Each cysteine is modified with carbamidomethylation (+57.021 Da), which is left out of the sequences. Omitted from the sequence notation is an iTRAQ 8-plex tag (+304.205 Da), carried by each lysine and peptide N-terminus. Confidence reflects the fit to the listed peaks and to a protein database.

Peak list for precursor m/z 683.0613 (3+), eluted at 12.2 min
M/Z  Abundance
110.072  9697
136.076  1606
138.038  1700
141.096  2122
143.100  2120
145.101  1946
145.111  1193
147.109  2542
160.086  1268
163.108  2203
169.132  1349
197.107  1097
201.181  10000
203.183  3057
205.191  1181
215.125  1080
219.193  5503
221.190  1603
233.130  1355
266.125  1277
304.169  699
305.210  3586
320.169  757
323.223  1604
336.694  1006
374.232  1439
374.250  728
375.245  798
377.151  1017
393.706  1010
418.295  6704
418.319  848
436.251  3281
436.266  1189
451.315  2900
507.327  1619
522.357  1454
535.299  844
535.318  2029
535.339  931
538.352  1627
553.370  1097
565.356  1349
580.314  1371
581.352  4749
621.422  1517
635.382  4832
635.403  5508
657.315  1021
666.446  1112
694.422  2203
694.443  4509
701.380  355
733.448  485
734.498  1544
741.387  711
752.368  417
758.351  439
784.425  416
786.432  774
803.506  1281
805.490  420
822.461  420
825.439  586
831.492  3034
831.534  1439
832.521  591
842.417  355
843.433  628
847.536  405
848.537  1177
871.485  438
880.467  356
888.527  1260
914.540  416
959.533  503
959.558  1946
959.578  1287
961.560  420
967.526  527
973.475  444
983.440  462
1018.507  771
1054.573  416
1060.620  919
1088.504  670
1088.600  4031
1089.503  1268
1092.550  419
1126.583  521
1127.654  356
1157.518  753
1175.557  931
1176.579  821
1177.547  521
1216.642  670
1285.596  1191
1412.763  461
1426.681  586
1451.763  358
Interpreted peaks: [(110.07, "H immonium"), (418.30, "b1"), (635.40, "y3"), (581.35, "b2"), (694.44, "b3"), (1088.60, "b6"), (305.21, "intact tag"), (831.49, "b4"), (451.32, "y1"), (959.56, "b5"), (538.35, "y2"), (136.08, "Y immonium"), (831.53, "y5"), (580.31, "b7++"), (959.58, "y7"), (803.51, "a4"), (436.27, "y6-NH3++"), (666.45, "a3"), (553.37, "a2"), (1216.64, "b8"), (1412.76, "b10")]
Likeliest peptide: IYLHQEAGPVPSK (99%)
PTMs: only the fixed ones | Elemental formula: C80[13C]14H151N23[15N]2O25 | Theoretical neutral mass: 2046.1723 Da | Explained intensity: 38%

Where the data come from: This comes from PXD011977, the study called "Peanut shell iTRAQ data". Sample: Arachis hypogaea. The sample: run type: fraction series; material: shell; extract: high-pH reversed-phase peptide fraction; itraq channels: mixed treatment conditions. The protein sample was treated with trypsin for digestion. MS/MS acquired on TripleTOF 5600.